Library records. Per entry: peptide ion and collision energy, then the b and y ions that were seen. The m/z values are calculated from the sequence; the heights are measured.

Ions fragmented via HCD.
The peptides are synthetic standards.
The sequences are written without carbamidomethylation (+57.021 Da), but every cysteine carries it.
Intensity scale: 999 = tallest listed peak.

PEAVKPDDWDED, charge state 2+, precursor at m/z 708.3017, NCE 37
134.045(189) <y1>
227.103(790) <b2>
263.087(58) <y2>
298.140(999) <b3>
378.114(31) <y3>
397.208(334) <b4>
426.709(52) <b8++>
519.748(27) <b9++>
525.303(95) <b5>
564.194(14) <y4>
577.262(68) <b10++>
737.383(55) <b7>
852.410(87) <b8>
891.300(188) <y7>
1019.395(105) <y8>
1118.464(19) <y9>
1153.516(52) <b10>
1189.501(49) <y10>
1318.543(29) <y11>

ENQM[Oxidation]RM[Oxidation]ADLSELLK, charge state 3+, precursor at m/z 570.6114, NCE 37
147.113(999) <y1>
244.093(71) <b2>
260.197(635) <y2>
373.281(426) <y3>
502.324(214) <y4>
589.356(633) <y5>
596.324(127) <y10++>
702.440(463) <y6>
733.871(69) <y12++>
817.467(418) <y7>
888.504(163) <y8>

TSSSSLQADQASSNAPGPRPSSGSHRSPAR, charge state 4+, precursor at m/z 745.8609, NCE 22
189.087(59) <b2>
450.183(36) <b5>
515.938(80) <y15+++>
539.617(38) <y16+++>
563.267(100) <b6>
577.631(32) <y17+++>
606.642(82) <y18+++>
635.653(208) <y19+++>
659.332(205) <y20+++>
691.326(126) <b7>
702.018(187) <y21+++>
740.360(675) <y22+++>
762.363(90) <b8>
764.039(999) <y23+++>
806.725(849) <y24+++>
844.420(298) <y25+++>
873.431(195) <y26+++>
877.390(46) <b9>
902.441(68) <y27+++>
931.452(144) <y28+++>
1005.448(44) <b10>

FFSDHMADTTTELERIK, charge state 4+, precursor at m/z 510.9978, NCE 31
147.113(634) <y1>
260.197(93) <y2>
295.144(104) <b2>
329.716(100) <y5++>
416.298(78) <y3>
444.761(229) <y7++>
515.596(256) <y13+++>
545.341(416) <y4>
545.809(72) <y9++>
553.938(86) <y14+++>
582.949(999) <y15+++>
603.322(216) <y10++>
631.972(553) <y16+++>
638.841(322) <y11++>
658.425(508) <y5>
704.361(590) <y12++>
787.467(539) <y6>
888.515(397) <y7>

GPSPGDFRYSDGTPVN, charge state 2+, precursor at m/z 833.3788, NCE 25
133.061(62) <y1>
155.081(71) <b2>
232.129(32) <y2>
242.114(113) <b3>
329.182(999) <y3>
339.166(16) <b4>
396.188(11) <b5>
430.230(30) <y4>
487.251(20) <y5>
511.215(66) <b6>
590.257(6) <b11++>
602.278(12) <y6>
618.768(10) <b12++>
669.291(105) <b13++>
689.310(20) <y7>
712.826(468) <y13++>
717.818(172) <b14++>
756.342(23) <y14++>
767.352(422) <b15++>
804.868(18) <y15++>
814.384(32) <b8>
852.373(12) <y8>
977.448(20) <b9>
1008.474(17) <y9>
1064.480(31) <b10>
1155.543(88) <y10>
1179.506(83) <b11>
1236.528(33) <b12>
1270.570(15) <y11>
1327.591(24) <y12>
1337.576(608) <b13>
1424.644(77) <y13>
1511.676(43) <y14>
1533.697(15) <b15>

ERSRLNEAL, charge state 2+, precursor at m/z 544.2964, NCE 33
132.102(245) <y1>
203.139(167) <y2>
265.146(101) <b4++>
286.151(83) <b2>
321.688(31) <b5++>
373.183(15) <b3>
378.709(103) <b6++>
443.230(559) <b7++>
478.749(426) <b8++>
479.775(999) <y8++>
529.284(76) <b4>
715.410(41) <y6>
802.442(188) <y7>

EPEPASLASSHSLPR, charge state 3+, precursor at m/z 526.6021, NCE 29
175.119(21) <y1>
227.103(215) <b2>
272.172(131) <y2>
305.177(64) <y5++>
348.693(46) <y6++>
385.256(63) <y3>
392.209(166) <y7++>
427.728(532) <y8++>
472.288(184) <y4>
484.270(331) <y9++>
527.786(765) <y10++>
563.304(460) <y11++>
609.347(120) <y5>
611.831(999) <y12++>
676.352(110) <y13++>
696.379(104) <y6>
783.411(249) <y7>
854.448(290) <y8>
967.532(50) <y9>
1054.564(69) <y10>
1125.601(17) <y11>

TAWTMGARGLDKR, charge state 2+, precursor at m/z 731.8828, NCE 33
173.092(21) <b2>
175.119(301) <y1>
303.214(999) <y2>
359.171(20) <b3>
418.241(7) <y3>
460.219(19) <b4>
552.801(6) <y10++>
588.346(19) <y5>
645.840(6) <y11++>
681.359(6) <y12++>
875.419(17) <b8>
1045.525(8) <b10>
1104.594(7) <y10>
1160.552(528) <b11>
1288.647(51) <b12>

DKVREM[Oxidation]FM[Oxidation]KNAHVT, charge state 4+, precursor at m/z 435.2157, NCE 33
110.071(657) <imm(H)>
120.066(999) <y1>
219.134(326) <y2>
244.129(209) <b2>
314.674(53) <b5++>
335.188(55) <y6++>
343.198(81) <b3>
356.193(326) <y3>
388.192(168) <b6++>
427.230(200) <y4>
461.726(206) <b7++>
465.888(69) <y11+++>
498.911(164) <y12+++>
507.243(571) <b12+++>
541.273(257) <y5>
599.291(85) <b9++>
628.341(67) <b5>
669.368(70) <y6>
691.831(56) <b11++>
760.361(43) <b12++>
922.445(50) <b7>

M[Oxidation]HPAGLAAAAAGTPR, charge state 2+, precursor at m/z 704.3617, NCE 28
175.119(4) <y1>
272.172(17) <y2>
285.102(457) <b2>
382.154(13) <b3>
430.241(14) <y4>
453.191(33) <b4>
501.278(18) <y5>
510.213(17) <b5>
562.315(127) <y13++>
572.315(27) <y6>
623.297(29) <b6>
630.844(39) <y14++>
643.352(39) <y7>
694.334(17) <b7>
714.389(65) <y8>
765.371(14) <b8>
785.426(113) <y9>
836.408(4) <b9>
898.510(37) <y10>
907.445(5) <b10>
955.532(105) <y11>
1026.569(61) <y12>
1123.622(999) <y13>
1136.552(4) <b13>
1260.681(5) <y14>

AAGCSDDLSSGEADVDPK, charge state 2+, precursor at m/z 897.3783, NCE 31
143.081(72) <b2>
147.113(114) <y1>
200.103(61) <b3>
244.166(999) <y2>
359.193(101) <y3>
360.134(80) <b4>
458.261(121) <y4>
573.288(75) <y5>
644.325(95) <y6>
677.220(51) <b7>
790.304(36) <b8>
830.389(127) <y8>
917.421(235) <y9>
1004.453(420) <y10>
1117.537(86) <y11>
1232.564(63) <y12>
1347.591(46) <y13>